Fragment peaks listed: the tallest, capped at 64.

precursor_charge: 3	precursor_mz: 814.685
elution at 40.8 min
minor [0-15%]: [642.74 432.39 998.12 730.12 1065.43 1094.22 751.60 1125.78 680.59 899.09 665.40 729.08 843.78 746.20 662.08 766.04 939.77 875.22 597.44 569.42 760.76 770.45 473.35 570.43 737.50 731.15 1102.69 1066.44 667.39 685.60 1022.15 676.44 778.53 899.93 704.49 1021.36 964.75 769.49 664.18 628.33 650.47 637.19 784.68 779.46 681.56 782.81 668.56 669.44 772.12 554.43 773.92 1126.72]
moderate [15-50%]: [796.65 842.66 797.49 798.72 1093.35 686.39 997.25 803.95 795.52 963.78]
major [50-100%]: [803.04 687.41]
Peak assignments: {"432.39": "y3 +KER", "676.44": "y5 +ED", "1065.43": "y8 +MEE", "662.08": "y10++ +EK", "842.66": "y13++ +SHH", "899.09": "y14++ +I", "963.78": "y15++ +E", "642.74": "y15+++", "1093.35": "y18++ +GSD", "729.08": "y18+++", "1066.44": "y8 isotope"}
Leading candidate: EQGSDEISHHEKMEEEDKER
Certainty: secure, 99%
Mods: none
Formula: C97H152N30O42S
Theoretical neutral mass: 2441.0401 Da
Matched intensity: 19%
Bonds covered: 8 of 19
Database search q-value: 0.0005
Source protein: Caldesmon (CALD1, Q05682)
Position in protein: 245-264
Species: Homo sapiens
Measured neutral mass: 2441.033 Da
Order not shown by the fragments: E1-Q2, G3-D5, S8-H10, E11-K12, M13-E15, E16-D17, K18-R20

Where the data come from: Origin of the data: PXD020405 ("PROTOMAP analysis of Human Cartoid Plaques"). Sample species: Homo sapiens. Experimental condition: material: carotid atherosclerotic plaque tissue; clinical group: carotid atherosclerosis; method: SDS-PAGE in-gel tryptic digest, label-free LC-MS/MS; fraction: gel band 10. Digestion was done with trypsin. Acquired with CID fragmentation. Fragments were measured at unit resolution, so match them within 0.5 m/z.